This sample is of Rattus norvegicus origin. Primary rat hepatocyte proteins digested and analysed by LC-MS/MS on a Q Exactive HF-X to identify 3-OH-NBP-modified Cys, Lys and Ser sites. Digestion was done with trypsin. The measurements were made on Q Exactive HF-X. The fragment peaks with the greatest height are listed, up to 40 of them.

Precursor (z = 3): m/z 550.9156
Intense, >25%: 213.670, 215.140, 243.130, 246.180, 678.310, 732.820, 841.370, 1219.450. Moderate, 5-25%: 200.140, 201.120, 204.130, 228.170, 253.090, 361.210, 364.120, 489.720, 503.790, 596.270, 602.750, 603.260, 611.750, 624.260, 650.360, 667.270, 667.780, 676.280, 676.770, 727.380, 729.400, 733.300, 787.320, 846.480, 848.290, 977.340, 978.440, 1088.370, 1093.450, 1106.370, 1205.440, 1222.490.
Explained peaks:
y2-H2O: 228.170
y2: 246.180
int DH: 253.090
y3: 361.210
y8(2+): 489.720
y10-H2O(2+): 602.750
y10(2+): 611.750
y11-H2O(2+): 667.270
y11(2+): 676.280
y6: 678.310
y12(2+): 732.820
y7: 841.370
y8: 978.440
y9: 1093.450
y10: 1222.490
First choice: SVLEEDHYGMEDVK
Confidence in the match: 0.99
Other candidates: none
Modified residues: none; Mass error: +0.4 ppm; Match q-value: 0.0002; Taxon: Rattus norvegicus; Specificity: one end was not made by the enzyme; Residues the ladder does not order: S1-V2, G9-E11, V13-K14